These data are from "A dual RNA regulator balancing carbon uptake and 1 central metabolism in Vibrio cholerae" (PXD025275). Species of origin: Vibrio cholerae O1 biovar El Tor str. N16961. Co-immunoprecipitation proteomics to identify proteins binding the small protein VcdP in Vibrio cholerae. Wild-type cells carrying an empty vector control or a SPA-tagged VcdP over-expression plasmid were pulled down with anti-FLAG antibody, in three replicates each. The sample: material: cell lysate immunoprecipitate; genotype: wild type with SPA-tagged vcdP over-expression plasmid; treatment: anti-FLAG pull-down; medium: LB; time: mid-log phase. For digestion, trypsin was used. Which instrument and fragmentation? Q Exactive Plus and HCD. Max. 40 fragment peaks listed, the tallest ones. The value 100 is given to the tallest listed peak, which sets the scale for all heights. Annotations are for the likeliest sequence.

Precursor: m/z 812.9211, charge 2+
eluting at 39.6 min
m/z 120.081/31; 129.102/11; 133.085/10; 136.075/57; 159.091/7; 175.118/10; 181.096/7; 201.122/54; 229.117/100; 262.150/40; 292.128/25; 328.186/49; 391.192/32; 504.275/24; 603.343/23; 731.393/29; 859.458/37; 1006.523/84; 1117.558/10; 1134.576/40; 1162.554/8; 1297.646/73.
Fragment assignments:
ion	m/z
y1	175.118
y2	262.150
y3	391.192
y4	504.275
y5	603.343
y7	859.458
y8	1006.523
y9	1134.576
y10	1297.646
b2	229.117
b3	328.186
y9-NH3	1117.558
a2	201.122
YQ internal	292.128
imm F	120.081
imm Y	136.075
Best candidate: DLVYQFQQVIESR
Assignment confidence: 99%
Alternative assignments: n/a
Molecular formula: C73H113N19O23 | Theoretical neutral mass: 1623.8257 Da | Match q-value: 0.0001 | Organism: Vibrio cholerae | Neutral mass: 1623.828 Da | Stretches of unproven order: D1-L2